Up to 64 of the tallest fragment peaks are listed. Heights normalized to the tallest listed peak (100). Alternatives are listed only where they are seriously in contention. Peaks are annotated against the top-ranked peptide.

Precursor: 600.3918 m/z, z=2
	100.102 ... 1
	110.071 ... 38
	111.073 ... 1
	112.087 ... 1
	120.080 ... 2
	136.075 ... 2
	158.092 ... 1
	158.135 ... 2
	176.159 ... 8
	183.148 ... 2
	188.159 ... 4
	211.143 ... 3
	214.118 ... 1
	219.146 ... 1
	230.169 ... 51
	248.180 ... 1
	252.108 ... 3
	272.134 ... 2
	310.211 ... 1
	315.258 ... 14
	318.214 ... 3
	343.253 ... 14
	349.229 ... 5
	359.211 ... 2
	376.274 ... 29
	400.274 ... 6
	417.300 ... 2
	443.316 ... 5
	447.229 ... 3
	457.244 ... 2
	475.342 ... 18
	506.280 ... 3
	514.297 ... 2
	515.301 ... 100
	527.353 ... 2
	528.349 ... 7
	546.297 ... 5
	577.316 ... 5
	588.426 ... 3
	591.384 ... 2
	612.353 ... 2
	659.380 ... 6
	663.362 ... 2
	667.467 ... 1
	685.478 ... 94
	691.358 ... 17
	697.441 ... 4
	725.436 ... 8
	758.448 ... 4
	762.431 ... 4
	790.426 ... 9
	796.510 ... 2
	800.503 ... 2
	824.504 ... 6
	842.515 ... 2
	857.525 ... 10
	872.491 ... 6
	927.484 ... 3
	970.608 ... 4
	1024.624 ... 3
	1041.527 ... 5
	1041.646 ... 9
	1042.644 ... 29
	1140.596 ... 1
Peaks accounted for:
- 376.27: y1
- 475.34: y2
- 588.43: y3
- 685.48: y4
- 800.50: y5
- 857.53: y6
- 343.25: b1
- 400.27: b2
- 515.30: b3
- 612.35: b4
- 725.44: b5
- 824.50: b6
- 667.47: y4-H2O
- 315.26: a1
- 697.44: a5
- 796.51: a6
- 591.38: parent-H2O 2+
- 183.15: int(PI-CO)
- 211.14: int(PI)
- 310.21: int(PIV)
- 230.17: whole tag
ID: (tmt)-IGDPIVK(tmt)
Reliability: 99%
Modifications: a TMT 6/10/11-plex tag on the N-terminus and a TMT 6/10/11-plex tag on K7
Formula: C50[13C]8H100N10[15N]2O14
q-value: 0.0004
Protein match: Uncharacterized protein (NEMVEDRAFT_v1g233881, A7RFJ9)
Position in protein: 686-692
Taxon: Nematostella vectensis
Neutral mass: 1198.769 Da

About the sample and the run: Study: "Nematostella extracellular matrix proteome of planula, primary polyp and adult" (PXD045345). The specimen is from Nematostella vectensis. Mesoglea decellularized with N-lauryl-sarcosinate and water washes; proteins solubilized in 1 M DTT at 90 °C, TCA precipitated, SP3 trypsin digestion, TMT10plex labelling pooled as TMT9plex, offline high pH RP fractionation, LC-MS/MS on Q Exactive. Digestion: trypsin. Data acquired on Q Exactive.